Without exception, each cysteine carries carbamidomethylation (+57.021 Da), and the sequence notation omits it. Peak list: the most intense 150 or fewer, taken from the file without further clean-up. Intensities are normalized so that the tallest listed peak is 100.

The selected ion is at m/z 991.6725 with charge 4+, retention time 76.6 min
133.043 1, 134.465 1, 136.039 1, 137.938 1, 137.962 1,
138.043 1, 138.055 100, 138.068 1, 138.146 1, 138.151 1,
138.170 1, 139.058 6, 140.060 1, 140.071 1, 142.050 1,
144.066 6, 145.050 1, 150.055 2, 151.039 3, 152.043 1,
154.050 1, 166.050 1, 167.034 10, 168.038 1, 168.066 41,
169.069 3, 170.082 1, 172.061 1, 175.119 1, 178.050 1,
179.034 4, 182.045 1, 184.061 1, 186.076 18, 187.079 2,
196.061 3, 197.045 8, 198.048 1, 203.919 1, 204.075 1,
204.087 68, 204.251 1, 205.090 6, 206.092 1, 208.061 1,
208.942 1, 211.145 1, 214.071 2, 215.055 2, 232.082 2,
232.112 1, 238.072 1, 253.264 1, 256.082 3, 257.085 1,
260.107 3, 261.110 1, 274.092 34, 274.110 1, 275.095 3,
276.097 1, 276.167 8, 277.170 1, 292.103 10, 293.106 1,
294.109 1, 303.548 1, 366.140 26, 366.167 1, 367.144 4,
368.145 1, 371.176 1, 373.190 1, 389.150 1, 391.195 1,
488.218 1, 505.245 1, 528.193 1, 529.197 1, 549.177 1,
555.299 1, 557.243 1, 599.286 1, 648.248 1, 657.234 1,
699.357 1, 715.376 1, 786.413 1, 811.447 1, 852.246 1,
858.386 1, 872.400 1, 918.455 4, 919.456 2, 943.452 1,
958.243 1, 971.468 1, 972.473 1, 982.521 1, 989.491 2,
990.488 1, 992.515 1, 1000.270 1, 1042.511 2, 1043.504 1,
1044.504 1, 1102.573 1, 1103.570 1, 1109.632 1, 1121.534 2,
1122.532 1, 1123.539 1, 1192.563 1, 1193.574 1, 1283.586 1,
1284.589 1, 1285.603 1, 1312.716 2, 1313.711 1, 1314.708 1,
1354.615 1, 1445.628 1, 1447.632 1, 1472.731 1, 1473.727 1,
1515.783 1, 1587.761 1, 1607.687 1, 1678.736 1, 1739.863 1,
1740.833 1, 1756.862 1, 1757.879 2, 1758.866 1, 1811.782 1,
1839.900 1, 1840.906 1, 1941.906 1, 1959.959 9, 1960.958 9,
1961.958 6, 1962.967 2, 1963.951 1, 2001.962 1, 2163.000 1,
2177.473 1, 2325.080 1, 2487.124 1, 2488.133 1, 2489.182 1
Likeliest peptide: VCLDCPLLAPLN(+2204.77)DTR isolated at M+2 - 90%
Formula: C158H261N27O85S2; Bonds covered: 5 of 14; Protein match: Alpha-2-HS-glycoprotein (AHSG, A0A5F5Q0V8); Protein positions: 144-158; Order not shown by the fragments: V1-C2, L3-L7, P10-D13, T14-R15
Peak annotations:
276.17 → y2
260.11 → b2
858.39 → b7
971.47 → b8
1042.51 → b9
138.06 → HexNAc fragment oxonium
144.07 → HexNAc fragment oxonium
168.07 → HexNAc-2H2O oxonium
186.08 → HexNAc-H2O oxonium
204.09 → HexNAc oxonium
274.09 → NeuAc-H2O oxonium
292.10 → NeuAc oxonium
366.14 → HexHexNAc oxonium
528.19 → Hex2HexNAc oxonium
657.23 → HexHexNAcNeuAc oxonium
1756.86 → Y0
1959.96 → Y1
211.15 → int PL
371.18 → int CPL
389.15 → int CLD
549.18 → int CLDC
133.04 → imm. C(cam)
169.07 → HexNAc-2H2O oxonium iso1
187.08 → HexNAc-H2O oxonium iso1
205.09 → HexNAc oxonium iso1
206.09 → HexNAc oxonium iso2
261.11 → b2 iso1
275.10 → NeuAc-H2O oxonium iso1
276.10 → NeuAc-H2O oxonium iso2
277.17 → y2 iso1
293.11 → NeuAc oxonium iso1
294.11 → NeuAc oxonium iso2
367.14 → HexHexNAc oxonium iso1
368.15 → HexHexNAc oxonium iso2
529.20 → Hex2HexNAc oxonium iso1
972.47 → b8 iso1
1757.88 → Y0 iso1
1960.96 → Y1 iso1
1961.96 → Y1 iso2
1962.97 → Y1 iso3

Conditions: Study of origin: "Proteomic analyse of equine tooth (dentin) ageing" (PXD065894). Material from Equus caballus was analysed. Proteolytic enzyme: trypsin. Instrument used: Q Exactive HF.